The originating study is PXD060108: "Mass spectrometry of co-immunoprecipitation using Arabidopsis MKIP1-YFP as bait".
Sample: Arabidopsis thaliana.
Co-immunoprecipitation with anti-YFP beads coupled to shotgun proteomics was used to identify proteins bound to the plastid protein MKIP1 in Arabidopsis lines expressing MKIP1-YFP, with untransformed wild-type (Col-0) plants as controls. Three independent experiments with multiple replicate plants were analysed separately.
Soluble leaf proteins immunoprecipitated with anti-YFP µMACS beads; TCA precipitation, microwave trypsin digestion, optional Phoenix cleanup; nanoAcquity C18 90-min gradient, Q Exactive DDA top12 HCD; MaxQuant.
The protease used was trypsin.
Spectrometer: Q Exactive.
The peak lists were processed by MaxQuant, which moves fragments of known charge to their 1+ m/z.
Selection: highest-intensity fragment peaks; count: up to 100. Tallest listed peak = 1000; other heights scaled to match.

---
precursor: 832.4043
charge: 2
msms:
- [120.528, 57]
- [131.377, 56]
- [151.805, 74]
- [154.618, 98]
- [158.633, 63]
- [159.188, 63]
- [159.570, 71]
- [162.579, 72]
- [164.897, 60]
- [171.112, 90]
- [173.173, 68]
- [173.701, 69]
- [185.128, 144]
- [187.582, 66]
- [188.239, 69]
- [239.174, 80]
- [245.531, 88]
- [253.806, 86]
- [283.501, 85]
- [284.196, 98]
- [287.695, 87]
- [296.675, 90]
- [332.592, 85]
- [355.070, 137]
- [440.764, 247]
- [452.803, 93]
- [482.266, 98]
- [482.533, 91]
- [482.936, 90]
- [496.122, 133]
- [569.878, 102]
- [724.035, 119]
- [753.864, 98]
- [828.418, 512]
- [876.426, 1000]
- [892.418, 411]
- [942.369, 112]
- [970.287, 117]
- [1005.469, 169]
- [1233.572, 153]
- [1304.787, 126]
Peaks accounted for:
  876.426 y8
  1005.469 y9 +E
  1233.572 y11 +DL
  171.112 b2 +AV
  284.196 b3 +L
Matches:
  AVLM[Oxidation]DLEPGTMDSLR (confidence 45%)
  AVLM[Oxidation]DLEPGTMDSIR (confidence 45%)